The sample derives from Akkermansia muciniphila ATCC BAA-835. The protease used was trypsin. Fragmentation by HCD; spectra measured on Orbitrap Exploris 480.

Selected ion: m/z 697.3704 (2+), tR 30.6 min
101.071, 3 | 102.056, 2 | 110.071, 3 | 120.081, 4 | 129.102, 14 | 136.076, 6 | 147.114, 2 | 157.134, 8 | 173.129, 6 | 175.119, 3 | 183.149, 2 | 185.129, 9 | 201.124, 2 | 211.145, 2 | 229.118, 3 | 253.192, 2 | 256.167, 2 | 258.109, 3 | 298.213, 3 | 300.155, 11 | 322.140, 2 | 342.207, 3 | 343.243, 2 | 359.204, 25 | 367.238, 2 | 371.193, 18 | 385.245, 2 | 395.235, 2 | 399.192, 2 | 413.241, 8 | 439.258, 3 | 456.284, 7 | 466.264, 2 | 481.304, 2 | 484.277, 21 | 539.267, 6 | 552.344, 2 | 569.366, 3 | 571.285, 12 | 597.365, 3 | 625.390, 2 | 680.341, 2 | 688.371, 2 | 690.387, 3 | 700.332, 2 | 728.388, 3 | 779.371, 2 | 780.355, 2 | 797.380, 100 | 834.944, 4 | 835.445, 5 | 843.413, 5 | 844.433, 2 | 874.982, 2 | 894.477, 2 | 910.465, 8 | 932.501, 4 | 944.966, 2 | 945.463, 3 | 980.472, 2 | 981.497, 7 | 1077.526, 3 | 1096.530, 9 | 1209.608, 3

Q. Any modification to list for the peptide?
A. No, none to report.

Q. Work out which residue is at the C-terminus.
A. That is arginine (R).

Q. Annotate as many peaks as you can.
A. 175.119 = y1, 359.204 = y3, 571.285 = y5, 700.332 = y6, 797.380 = y7, 399.192 = y7(2+), 910.465 = y8, 981.497 = y9, 1096.530 = y10, 1209.608 = y11, 185.129 = b2, 298.213 = b3, 413.241 = b4, 484.277 = b5, 597.365 = b6, 779.371 = y7-H2O, 780.355 = y7-NH3, 466.264 = b5-H2O, 157.134 = a2, 385.245 = a4, 456.284 = a5, 569.366 = a6, 688.371 = precursor-H2O(2+), 183.149 = int IP-CO, 201.124 = int LD-CO, 211.145 = int IP, 229.118 = int LD, 300.155 = int LDA, 102.056 = Imm-E

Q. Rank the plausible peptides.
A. ALLDAIPEPDPSR, probability 0.99

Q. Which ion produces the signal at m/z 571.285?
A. m/z 571.285 is identified as y5, representing the last 5 residues (PDPSR), charge 1+.